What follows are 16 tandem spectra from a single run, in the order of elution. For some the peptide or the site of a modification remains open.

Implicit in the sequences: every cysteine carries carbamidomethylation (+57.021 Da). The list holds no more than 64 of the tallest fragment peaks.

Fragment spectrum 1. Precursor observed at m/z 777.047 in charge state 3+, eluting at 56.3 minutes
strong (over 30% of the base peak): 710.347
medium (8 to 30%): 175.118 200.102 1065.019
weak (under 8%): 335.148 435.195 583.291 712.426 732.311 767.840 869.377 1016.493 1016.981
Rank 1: AQPPGQGDLVAEPAKHGEEQNR as its M+1 isotope
Est. probability: 0.60
Not ruled out: -
Measured neutral mass: 2328.119 Da (M+1 peak)
Peaks accounted for:
ion	m/z
y1+	175.118
b2+	200.102
y7++	435.195
y10++	583.291
y20+++	710.347
y7+	869.377
y19++	1016.493
y20++	1065.019

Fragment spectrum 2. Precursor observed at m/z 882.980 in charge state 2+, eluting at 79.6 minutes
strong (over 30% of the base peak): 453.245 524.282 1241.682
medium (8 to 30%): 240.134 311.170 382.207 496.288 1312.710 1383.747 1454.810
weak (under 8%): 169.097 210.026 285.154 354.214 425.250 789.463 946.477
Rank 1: PAAAAAAPVVVAAGDRTEK
Est. probability: 0.90
Not ruled out: -
Elemental formula: C76H129N23O25; Calculated mass: 1763.9530 Da; Bonds covered: 6 of 18; Measured neutral mass: 1763.945 Da
Peaks accounted for:
ion	m/z
b2+	169.097
b3+	240.134
int AAAA	285.154
b4+	311.170
a5+	354.214
b5+	382.207
a6+	425.250
b6+	453.245
a7+	496.288
b7+	524.282
y12+	1241.682
y13+	1312.710
y14+	1383.747

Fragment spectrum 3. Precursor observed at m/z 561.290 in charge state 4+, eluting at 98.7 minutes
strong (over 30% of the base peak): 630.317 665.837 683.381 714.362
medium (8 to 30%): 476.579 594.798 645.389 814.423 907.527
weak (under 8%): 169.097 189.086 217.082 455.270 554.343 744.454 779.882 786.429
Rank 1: LRGQVEMPAAASREDIEAAAR as its M+1 isotope
Est. probability: 0.45
Not ruled out: LRGQVEMPAAASREEVEAAAR as its M+1 isotope (confidence 0.35); LRGQVEMPAGASREEIEAAAR as its M+1 isotope (confidence 0.10)
More than one peptide fits the precursor and some of the fragments.
Measured neutral mass: 2241.131 Da (M+1 peak)
Peaks accounted for for the first candidate:
ion	m/z
int PA	169.097
b4+	455.270
y14+++	476.579
b5+	554.343
y11++	594.798
y12++	630.317
y13++	665.837
b6+	683.381
y14++	714.362
y15++	779.882
a7+	786.429
b7+	814.423

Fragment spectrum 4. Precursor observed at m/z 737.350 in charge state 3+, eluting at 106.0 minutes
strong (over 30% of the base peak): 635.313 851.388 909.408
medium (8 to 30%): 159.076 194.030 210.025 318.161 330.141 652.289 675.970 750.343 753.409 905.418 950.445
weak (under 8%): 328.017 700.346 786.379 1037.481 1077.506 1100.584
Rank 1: SAGNPSTAQVTGTSVTDPEAYR as its M+1 isotope
Est. probability: 0.90
Not ruled out: -
Elemental formula: C91H145N27O37; Calculated mass: 2208.0295 Da; Bonds covered: 7 of 21; Measured neutral mass: 2209.028 Da (M+1 peak)
Peaks accounted for:
ion	m/z
b2+	159.076
y5++	318.161
b4+	330.141
y5+	635.313
y6+	750.343
y7+	851.388
y8+	950.445
y9+	1037.481

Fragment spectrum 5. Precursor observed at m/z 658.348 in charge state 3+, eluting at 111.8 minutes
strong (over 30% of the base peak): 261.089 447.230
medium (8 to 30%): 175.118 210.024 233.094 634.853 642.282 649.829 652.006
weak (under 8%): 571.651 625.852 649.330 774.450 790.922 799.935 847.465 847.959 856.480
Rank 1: MEIDSKPEVLDRLDRR as its M+1 isotope
Est. probability: 0.90
Not ruled out: -
Elemental formula: C82H142N26O28S; Calculated mass: 1971.0208 Da; Bonds covered: 4 of 15; Measured neutral mass: 1972.022 Da (M+1 peak)
Peaks accounted for:
ion	m/z
y1+	175.118
a2+	233.094
b2+	261.089
y10-H2O++	625.852
y10++	634.853
precursor-H2O+++	652.006
y13-H2O++	790.922
y13++	799.935
y14-H2O++	847.465
y14-NH3++	847.959
y14++	856.480

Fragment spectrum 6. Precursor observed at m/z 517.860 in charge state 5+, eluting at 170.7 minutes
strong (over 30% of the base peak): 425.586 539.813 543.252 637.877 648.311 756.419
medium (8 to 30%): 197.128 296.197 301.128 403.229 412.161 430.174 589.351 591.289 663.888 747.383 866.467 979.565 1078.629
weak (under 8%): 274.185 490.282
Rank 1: HYEIIFLVHPDQSEQVGGMVER as its M+2 isotope
Est. probability: 0.90
Not ruled out: -
Elemental formula: C115H175N31O35S; Calculated mass: 2582.2588 Da; Bonds covered: 7 of 21; Measured neutral mass: 2584.264 Da (M+2 peak)
Peaks accounted for:
ion	m/z
b2+	301.128
y3+	403.229
b3-H2O+	412.161
b3+	430.174
b4+	543.252
y5+	591.289
y6+	648.311
y7+	747.383

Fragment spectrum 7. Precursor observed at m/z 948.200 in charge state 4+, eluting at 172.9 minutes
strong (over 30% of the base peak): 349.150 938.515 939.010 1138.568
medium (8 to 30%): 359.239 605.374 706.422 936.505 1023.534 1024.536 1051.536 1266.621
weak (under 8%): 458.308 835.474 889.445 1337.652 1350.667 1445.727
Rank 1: GQYIAGYSDGKPVPGYLEEENANAQSDTETFVALR
Est. probability: 0.65
Not ruled out: GQYIAGYSEGKPVPGYLEEDNANAQSDTETFVALR (confidence 0.25)
More than one peptide fits the precursor and some of the fragments.
Measured neutral mass: 3788.771 Da
Peaks accounted for for the first candidate:
ion	m/z
b3+	349.150
y3+	359.239
y4+	458.308
y5+	605.374
y6+	706.422
y7+	835.474
y8+	936.505
y9+	1051.536
y10+	1138.568
y11+	1266.621
y12+	1337.652

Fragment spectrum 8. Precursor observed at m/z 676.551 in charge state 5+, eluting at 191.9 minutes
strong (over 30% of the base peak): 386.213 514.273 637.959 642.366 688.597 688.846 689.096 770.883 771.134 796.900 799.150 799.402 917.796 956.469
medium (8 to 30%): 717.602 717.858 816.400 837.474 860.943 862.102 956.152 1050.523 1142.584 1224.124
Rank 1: AIINVDPAHYAIYSQKEFFWNNIKQPNR as its M+2 isotope
Est. probability: 0.70
Not ruled out: AIINVDPAHYAIYSQ(+0.98)KEFFWNNIKQPNR as its M+1 isotope (confidence 0.15)
A deamidated peptide is hard to tell from a heavier isotope of the unmodified one.
Measured neutral mass: 3377.719 Da (M+2 peak)
Peaks accounted for for the first candidate:
ion	m/z
y3+	386.213
y4+	514.273
y5+	642.366
y12++	796.900
y13++	860.943
y22+++	917.796

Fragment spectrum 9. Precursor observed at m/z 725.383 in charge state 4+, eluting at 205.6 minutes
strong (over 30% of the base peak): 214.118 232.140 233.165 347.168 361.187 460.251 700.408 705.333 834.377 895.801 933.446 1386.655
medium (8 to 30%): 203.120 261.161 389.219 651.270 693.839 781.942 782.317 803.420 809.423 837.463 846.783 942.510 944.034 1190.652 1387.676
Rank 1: NVFLQLNADKIAGKPENIVENMIN(+0.98)GR
Est. probability: 0.90
Not ruled out: -
Elemental formula: C126H208N36O40S; Calculated mass: 2897.5069 Da; Bonds covered: 10 of 25; Measured neutral mass: 2897.503 Da
Peaks accounted for:
ion	m/z
b2+	214.118
y2+	232.140
int FL-CO	233.165
int FL	261.161
y3+	347.168
b3+	361.187
int FLQ	389.219
y4+	460.251
y12++	693.839
y6+	705.333
y7+	834.377
y23+++	846.783
y24+++	895.801
y8+	933.446
y17++	942.510
y12+	1386.655

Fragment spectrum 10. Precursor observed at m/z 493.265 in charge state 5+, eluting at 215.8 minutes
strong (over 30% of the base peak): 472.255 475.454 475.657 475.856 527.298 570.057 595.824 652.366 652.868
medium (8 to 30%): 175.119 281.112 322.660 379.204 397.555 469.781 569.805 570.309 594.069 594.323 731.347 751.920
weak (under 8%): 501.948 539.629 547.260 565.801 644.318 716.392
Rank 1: SPNRFELNAQIHDFLAYLRR as its M+2 isotope
Est. probability: 0.90
Not ruled out: -
Elemental formula: C111H170N34O30; Calculated mass: 2459.2822 Da; Bonds covered: 10 of 19; Measured neutral mass: 2461.289 Da (M+2 peak)
Peaks accounted for:
ion	m/z
y1+	175.119
y9+++	397.555
y7++	469.781
y19^5	475.454
y19^5 M+1	475.657
y19^5 M+2	475.856
y8++	527.298
y13+++	539.629
int NRFE	547.260
y9++	595.824
int PNRFE	644.318
y10++	652.366
y10++ M+1	652.868
y11++	716.392
b6+	731.347
y12++	751.920

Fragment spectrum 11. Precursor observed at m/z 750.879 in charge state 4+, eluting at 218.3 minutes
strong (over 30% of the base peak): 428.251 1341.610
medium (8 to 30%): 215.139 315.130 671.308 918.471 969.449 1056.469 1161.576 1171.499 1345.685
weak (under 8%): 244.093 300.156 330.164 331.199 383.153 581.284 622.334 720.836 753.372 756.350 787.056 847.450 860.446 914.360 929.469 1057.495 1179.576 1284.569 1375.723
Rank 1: TLDQALPFRDAFIAVGLDSSEMGHPPSK as its M+1 isotope
Est. probability: 0.85
Not ruled out: TLDQALPFREAFVAVGLDSSEMGHPPSK as its M+1 isotope (confidence 0.15)
More than one peptide fits the precursor and some of the fragments.
Elemental formula: C133H207N35O42S; Calculated mass: 2998.4859 Da; Bonds covered: 15 of 27; Measured neutral mass: 2999.487 Da (M+1 peak)
Peaks accounted for for the first candidate:
ion	m/z
b2+	215.139
int DQ	244.093
int DQA	315.130
b3+	330.164
y3+	331.199
y4+	428.251
y6+	622.334
y13++	671.308
y14++	720.836
y7+	753.372
y15++	756.350
y9+	969.449
y10+	1056.469
y11+	1171.499
y22++	1179.576
y12+	1284.569
y13+	1341.610
b12+	1375.723

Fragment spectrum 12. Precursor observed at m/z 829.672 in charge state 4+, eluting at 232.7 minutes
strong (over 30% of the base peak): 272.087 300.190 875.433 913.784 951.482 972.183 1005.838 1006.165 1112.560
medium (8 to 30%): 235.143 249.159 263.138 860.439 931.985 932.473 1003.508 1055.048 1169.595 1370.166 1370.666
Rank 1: SLVYLDGTELDFVKEGLNEGFKFNNPNVR as its M+1 isotope
Est. probability: 0.85
Not ruled out: -
Elemental formula: C150H228N38O47; Calculated mass: 3313.6619 Da; Bonds covered: 8 of 28; Measured neutral mass: 3314.659 Da (M+1 peak)
Peaks accounted for:
ion	m/z
int VY-CO	235.143
int VY	263.138
b3+	300.190
y7+	860.439
y23+++	875.433
y24+++	913.784
y16++	931.985
y25+++	951.482
y26+++	1005.838
y26+++ M+1	1006.165
y18++	1055.048
y19++	1112.560
y24++	1370.166
y24++ M+1	1370.666

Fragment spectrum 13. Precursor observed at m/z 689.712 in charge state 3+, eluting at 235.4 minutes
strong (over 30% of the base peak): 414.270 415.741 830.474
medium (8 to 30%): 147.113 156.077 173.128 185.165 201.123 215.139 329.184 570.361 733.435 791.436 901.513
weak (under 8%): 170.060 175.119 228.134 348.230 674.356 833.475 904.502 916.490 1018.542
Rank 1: SLQLSYVLNM(+15.99)APYGVPGLK as its M+1 isotope
Est. probability: 0.45
Not ruled out: SLQISYVLNM(+15.99)APYGVPGLK as its M+1 isotope (confidence 0.45)
The I/L forms fit the peaks equally well.
Measured neutral mass: 2066.114 Da (M+1 peak)
Peaks accounted for for the first candidate:
ion	m/z
y1+	147.113
a2+	173.128
b2+	201.123
int LN	228.134
b3+	329.184
y4+	414.270
y8++	415.741
y6+	570.361
b6-H2O+	674.356
b7+	791.436
y8+	830.474
y9+	901.513
b8+	904.502
b9+	1018.542

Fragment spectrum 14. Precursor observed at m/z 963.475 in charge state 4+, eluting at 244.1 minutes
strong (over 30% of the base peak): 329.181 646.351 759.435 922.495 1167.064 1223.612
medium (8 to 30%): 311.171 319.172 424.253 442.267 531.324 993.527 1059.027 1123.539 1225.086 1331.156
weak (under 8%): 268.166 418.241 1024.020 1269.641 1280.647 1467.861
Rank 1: ATLAGTYLEDNYPDVEIKLYDTQENAYLDLVSGR as its M+1 isotope
Est. probability: 0.55
Not ruled out: -
Measured neutral mass: 3849.871 Da (M+1 peak)
Peaks accounted for:
ion	m/z
b3-H2O+	268.166
y3+	319.172
y4+	418.241
y5+	531.324
y6+	646.351
y7+	759.435
y8+	922.495
y9+	993.527
y22++	1269.641

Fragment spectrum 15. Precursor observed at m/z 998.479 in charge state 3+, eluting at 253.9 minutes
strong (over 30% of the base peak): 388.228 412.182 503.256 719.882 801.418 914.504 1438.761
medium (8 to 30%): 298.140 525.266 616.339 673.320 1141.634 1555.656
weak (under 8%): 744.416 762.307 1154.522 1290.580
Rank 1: GSNTCELFFDGVEVPAENILGQLN(+0.98)GGVR
Est. probability: 0.90
Not ruled out: -
Elemental formula: C129H201N35O45S; Calculated mass: 2992.4237 Da; Bonds covered: 8 of 27; Measured neutral mass: 2992.415 Da
Peaks accounted for:
ion	m/z
int PAE	298.140
y4+	388.228
int PAEN	412.182
y5+	503.256
int PAENI	525.266
y6+	616.339
y14++	719.882
b7+	762.307
y8+	801.418
y9+	914.504
y11+	1141.634
y14+	1438.761
b14+	1555.656

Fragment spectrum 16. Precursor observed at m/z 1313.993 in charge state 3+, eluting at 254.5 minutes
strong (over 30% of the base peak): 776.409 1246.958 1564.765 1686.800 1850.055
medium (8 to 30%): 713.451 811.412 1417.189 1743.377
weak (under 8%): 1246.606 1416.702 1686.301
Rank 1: NSPGVLGWPQAPSDWVRPGLMLYGATPFEVAQAEAAR as its M+1 isotope
Est. probability: 0.50
Not ruled out: -
Measured neutral mass: 3938.957 Da (M+1 peak)
Peaks accounted for:
ion	m/z
b8+	811.412
y26++	1416.702
y29++	1564.765

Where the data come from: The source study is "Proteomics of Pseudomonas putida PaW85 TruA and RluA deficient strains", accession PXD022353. Taxonomy: Pseudomonas putida KT2440. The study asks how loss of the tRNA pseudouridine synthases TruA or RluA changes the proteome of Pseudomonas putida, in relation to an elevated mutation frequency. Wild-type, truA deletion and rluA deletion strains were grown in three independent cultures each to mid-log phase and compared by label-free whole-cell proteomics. Sample conditions: strain: PaW85 (KT2440 isogenic); material: whole cells; genotype: rluA deletion; medium: M9 glucose + casamino acids; time: mid-log phase. Peptides were produced with trypsin as the protease. Data acquired on LTQ Orbitrap XL.